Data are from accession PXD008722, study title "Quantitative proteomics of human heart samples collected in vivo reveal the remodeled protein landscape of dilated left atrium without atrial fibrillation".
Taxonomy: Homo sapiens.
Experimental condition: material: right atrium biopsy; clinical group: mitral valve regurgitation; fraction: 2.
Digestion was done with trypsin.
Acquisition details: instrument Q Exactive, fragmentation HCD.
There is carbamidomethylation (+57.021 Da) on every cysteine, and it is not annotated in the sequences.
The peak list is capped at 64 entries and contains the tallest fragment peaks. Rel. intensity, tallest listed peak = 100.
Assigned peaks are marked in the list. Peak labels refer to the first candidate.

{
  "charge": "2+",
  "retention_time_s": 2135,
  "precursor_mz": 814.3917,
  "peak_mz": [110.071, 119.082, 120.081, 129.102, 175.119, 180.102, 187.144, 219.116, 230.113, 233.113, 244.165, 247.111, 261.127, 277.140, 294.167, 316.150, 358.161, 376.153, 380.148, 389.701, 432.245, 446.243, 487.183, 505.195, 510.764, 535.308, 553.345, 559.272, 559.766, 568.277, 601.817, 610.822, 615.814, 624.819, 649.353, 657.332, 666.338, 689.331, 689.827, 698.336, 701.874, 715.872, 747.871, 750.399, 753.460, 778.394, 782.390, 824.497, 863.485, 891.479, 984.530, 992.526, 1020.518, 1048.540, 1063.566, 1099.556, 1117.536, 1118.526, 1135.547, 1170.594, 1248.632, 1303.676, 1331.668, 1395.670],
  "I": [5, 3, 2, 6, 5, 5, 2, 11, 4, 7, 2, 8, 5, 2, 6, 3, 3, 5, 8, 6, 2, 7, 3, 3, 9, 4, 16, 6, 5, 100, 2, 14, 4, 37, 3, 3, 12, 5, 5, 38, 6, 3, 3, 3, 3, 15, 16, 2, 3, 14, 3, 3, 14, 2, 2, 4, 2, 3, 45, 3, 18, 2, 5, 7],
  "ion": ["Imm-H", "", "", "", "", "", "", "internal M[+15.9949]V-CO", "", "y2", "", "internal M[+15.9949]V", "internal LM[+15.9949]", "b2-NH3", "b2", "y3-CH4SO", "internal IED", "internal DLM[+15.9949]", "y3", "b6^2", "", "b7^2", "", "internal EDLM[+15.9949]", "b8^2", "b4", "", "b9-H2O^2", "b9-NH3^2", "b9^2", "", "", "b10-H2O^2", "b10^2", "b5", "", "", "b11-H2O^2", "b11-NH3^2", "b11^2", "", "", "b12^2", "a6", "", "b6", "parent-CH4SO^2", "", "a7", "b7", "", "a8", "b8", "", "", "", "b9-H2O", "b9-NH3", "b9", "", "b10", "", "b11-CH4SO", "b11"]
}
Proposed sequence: HRLQNEIEDLM[+15.9949]VD
ID confidence: 99%
Modified residues: oxidation on M11
Chemical formula: C67H110N20O25S
Monoisotopic mass: 1626.7672 Da
Explained intensity: 80%
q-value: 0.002
Observed mass: 1626.769 Da
Termini: one end was not made by the enzyme
Residues whose order the peaks leave open: H1-R2, L3-Q4